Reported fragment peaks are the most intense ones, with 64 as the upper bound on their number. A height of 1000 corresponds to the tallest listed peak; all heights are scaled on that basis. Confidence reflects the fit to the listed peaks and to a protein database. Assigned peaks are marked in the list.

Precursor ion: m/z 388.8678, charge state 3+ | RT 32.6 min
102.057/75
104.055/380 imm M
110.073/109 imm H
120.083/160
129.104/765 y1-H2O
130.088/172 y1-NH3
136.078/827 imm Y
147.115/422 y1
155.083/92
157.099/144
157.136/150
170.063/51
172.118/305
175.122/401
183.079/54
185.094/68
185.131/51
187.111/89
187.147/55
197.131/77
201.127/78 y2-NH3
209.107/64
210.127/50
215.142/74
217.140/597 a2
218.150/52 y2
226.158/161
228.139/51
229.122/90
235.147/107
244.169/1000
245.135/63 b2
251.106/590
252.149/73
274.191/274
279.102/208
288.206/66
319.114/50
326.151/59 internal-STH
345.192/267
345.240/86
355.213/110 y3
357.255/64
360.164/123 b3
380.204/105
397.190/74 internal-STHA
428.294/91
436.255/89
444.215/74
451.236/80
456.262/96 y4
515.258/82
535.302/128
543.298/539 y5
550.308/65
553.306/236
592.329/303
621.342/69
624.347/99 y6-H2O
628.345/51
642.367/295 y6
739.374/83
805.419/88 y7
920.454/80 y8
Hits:
#1 MIDYVSTHAK | secure
Modifications: none; Calculated monoisotopic mass: 1163.5645 Da; Error: +14.6 ppm; Intensity explained: 44%; Bonds covered: 8 of 9

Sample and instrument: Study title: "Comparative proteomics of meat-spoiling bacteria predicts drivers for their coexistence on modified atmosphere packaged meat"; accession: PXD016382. Sample conditions: material: bacterial cells; medium: meat simulation medium; time: exponential growth phase. Digestion enzyme: trypsin. These are HCD spectra acquired on Q Exactive HF-X.